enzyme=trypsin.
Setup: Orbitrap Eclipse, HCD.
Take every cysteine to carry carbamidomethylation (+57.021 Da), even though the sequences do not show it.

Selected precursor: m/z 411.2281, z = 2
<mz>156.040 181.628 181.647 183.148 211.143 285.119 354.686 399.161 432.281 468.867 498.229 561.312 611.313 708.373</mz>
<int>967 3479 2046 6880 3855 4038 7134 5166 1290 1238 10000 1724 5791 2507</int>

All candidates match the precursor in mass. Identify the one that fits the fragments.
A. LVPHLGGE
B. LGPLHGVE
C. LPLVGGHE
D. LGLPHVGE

The answer is LPLVGGHE, option C. Number of matched b and y ions: 2 for A, 2 for B, 6 for C and 2 for D.

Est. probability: 99%
Annotation:
285.119,y2
399.161,y4
498.229,y5
611.313,y6
354.686,y7++
211.143,b2
183.148,a2
561.312,internal PLVGGH